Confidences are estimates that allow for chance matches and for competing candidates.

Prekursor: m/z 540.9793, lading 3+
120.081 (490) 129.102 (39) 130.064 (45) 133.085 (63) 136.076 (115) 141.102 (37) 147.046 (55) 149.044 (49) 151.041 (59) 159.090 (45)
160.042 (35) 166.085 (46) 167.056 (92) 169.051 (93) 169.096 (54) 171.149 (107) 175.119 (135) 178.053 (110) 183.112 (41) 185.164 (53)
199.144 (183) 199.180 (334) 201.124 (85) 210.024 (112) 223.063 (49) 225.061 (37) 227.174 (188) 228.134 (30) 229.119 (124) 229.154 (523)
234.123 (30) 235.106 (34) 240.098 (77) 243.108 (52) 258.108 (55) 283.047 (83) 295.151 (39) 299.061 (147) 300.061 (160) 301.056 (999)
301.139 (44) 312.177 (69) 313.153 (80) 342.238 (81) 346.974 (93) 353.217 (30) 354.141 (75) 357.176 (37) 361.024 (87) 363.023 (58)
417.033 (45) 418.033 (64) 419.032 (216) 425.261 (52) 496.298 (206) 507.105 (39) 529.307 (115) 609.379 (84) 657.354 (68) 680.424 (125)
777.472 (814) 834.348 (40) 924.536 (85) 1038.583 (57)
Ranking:
1. LLVEQNFPAIAIHR	very high, 99%
Modifications: none
Formula: C75H121N21O19
Explained intensity: 35%
Bonds covered: 10 of 13
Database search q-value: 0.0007
Precursor neutral mass: 1619.916 Da
Peptide ends: one end was not made by the enzyme
Peak assignments: {"120.081": "immonium F", "175.119": "y1", "199.180": "a2", "227.174": "b2", "295.151": "y2-17", "312.177": "y2", "353.217": "internal PAIA", "357.176": "internal VEQ", "425.261": "y3", "496.298": "y4", "609.379": "y5", "680.424": "y6", "777.472": "y7", "924.536": "y8", "1038.583": "y9"}

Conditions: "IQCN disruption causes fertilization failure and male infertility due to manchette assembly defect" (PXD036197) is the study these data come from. Derived from Mus musculus. Experimental condition: strain: C57BL/6J; material: testis; time: 8 weeks of age; extract: calmodulin immunoprecipitation eluate. Cleaved with trypsin. Spectrometer: Q Exactive HF. Peaks come from MaxQuant's processed lists, in which most multiply charged fragments are given as 1+.